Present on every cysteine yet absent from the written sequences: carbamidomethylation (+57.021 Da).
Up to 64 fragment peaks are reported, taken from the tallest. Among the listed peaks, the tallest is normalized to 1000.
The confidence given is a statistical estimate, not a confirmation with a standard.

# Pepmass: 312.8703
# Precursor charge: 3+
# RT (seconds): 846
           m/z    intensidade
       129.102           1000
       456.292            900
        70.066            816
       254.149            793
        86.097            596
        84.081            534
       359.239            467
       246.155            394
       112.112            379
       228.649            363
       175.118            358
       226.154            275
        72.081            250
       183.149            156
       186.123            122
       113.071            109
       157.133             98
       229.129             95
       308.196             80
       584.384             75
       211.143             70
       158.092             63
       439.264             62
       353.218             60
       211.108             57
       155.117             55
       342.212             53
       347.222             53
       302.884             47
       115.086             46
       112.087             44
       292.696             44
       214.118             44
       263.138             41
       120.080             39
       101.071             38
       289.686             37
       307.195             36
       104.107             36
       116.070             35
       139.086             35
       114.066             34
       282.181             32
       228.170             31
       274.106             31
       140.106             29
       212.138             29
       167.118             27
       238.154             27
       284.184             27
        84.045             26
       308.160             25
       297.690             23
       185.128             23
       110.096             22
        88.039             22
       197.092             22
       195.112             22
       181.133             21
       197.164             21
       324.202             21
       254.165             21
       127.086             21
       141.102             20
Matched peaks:
y1 +R: 175.12
y2 +A: 246.16
y3 +L: 359.24
y4 +P: 456.29
y4^2: 228.65
y5 +K: 584.38
y5^2: 292.70
b1 +(+26)-L: 140.11
b2 +N: 254.15
b3 +V: 353.22
b5^2 +KP: 289.69
y1-17: 158.09
y2-17: 229.13
y3-17: 342.21
y4-17: 439.26
y5-17^2: 284.18
a1: 112.11
a2: 226.15
precursor-17^3: 307.20
int. LA-28: 157.13
int. PL-28: 183.15
int. LA: 185.13
int. NV-28: 186.12
int. PL: 211.14
int. NV: 214.12
int. VK: 228.17
int. PLA: 282.18
immonium P: 70.07
immonium V: 72.08
immonium K-17: 84.08
immonium L/I: 86.10
immonium R-17: 112.09
Top hit: (+26)-LNVKPLAR
P(correct): 90%
PTMs: an acetaldehyde adduct on the N-terminus | Intensity explained: 78% | Bond coverage: 7 of 7 | Protein: Acetyl-CoA acetyltransferase, mitochondrial (Acat1, Q8QZT1) | Position in protein: 301-308 | Protein's organism: Mus musculus | Neutral mass: 935.589 Da | Residues the ladder does not order: none

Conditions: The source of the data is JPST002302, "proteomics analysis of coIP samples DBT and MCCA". Species of origin: Mus musculus. Conditions of this sample: treatment: anti-MCCA antibody pull-down. Proteolytic enzyme: trypsin. Data were collected with HCD fragmentation on Q Exactive.